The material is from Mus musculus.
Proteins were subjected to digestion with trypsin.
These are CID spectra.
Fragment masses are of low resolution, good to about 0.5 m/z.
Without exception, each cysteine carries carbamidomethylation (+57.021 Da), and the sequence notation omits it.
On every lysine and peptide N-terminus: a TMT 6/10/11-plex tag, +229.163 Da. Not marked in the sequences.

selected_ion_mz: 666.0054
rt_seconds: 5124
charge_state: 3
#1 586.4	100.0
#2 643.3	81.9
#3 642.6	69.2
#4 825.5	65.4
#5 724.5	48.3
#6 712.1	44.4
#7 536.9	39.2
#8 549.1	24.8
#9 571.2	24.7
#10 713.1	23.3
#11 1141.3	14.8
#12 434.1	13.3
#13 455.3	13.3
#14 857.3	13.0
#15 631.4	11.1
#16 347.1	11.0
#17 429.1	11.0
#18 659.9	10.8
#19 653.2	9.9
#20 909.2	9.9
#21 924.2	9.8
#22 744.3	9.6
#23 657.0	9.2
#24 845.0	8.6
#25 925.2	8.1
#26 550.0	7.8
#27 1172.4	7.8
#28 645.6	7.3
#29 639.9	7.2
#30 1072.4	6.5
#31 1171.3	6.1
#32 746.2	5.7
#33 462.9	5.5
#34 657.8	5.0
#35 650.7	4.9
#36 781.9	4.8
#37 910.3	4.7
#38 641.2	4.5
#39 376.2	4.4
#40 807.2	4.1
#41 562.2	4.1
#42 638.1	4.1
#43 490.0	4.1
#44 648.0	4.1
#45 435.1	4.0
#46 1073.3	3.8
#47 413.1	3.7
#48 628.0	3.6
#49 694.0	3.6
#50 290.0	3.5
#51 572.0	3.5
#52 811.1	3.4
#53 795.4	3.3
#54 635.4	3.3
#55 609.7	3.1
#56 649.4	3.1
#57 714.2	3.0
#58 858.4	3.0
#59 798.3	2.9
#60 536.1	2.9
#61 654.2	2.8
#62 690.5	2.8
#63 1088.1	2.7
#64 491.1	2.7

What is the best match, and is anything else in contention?
FLQQYYVIYDSGDR, 0.99

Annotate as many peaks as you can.
290.0: y2 +DR
347.1: y3 +G
434.1: y4 +S
549.1: y5 +D
712.1: y6 +Y
413.1: y7^2+ +I
924.2: y8 +V
746.2: b4
909.2: b5 +Y
455.3: b5^2+
1072.4: b6 +Y
536.9: b6^2+
586.4: b7^2+ +V
643.3: b8^2+ +I
724.5: b9^2+ +Y
781.9: b10^2+ +D
825.5: b11^2+ +S
694.0: y6-H2O
845.0: b12-H2O^2+
659.9: prec-H2O^3+
435.1: y4 13C
550.0: y5 13C
713.1: y6 13C
910.3: b5 13C
1073.3: b6 13C

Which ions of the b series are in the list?
b4, b5, b6, b7, b8, b9, b10 and b11.

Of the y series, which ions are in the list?
y2, y3, y4, y5, y6, y7 and y8.

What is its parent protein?
Nuclear RNA export factor 1 (Nxf1, Q99JX7), residues 389 to 402.